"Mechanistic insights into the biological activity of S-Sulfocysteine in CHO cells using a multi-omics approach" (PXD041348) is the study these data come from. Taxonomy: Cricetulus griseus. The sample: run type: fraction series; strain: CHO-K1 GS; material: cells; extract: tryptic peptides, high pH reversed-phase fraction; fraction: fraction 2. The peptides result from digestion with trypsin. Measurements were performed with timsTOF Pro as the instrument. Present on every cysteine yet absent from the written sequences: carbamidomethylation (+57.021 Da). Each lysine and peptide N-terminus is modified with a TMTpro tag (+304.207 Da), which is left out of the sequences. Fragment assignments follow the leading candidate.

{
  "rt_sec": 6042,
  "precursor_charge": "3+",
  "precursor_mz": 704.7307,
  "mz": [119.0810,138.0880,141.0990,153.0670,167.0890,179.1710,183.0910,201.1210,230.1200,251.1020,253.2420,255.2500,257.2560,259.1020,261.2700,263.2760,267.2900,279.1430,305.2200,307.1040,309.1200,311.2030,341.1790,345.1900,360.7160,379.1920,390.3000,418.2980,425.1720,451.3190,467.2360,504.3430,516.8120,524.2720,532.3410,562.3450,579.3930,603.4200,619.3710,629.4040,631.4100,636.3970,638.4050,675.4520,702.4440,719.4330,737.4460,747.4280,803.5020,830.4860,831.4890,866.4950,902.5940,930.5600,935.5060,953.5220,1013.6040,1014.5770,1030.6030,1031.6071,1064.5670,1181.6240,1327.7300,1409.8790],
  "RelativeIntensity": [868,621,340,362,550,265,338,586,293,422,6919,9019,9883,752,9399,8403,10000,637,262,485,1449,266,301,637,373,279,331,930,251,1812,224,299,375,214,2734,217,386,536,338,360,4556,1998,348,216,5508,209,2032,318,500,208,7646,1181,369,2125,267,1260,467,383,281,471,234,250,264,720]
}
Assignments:
y1: 451.32
y3: 636.40
y4: 737.45
y5: 866.50
y6: 953.52
b1: 418.30
b2: 532.34
b3: 631.41
b4: 702.44
b5: 831.49
b6: 930.56
b7: 1031.61
y3-17: 619.37
y4-18: 719.43
y4-17(2+): 360.72
y6-18: 935.51
b7-18: 1013.60
b7-17: 1014.58
a1: 390.30
a2: 504.34
a3: 603.42
Proposed peptide: LNVAEVTQSETGQK
Conf.: almost certain, 99%
PTMs: only the fixed ones
Theoretical neutral mass: 2111.1719 Da
Precursor error: -0.8 ppm
Matched intensity: 34%
Precursor neutral mass: 2111.170 Da
Residues whose order the peaks leave open: G12-Q13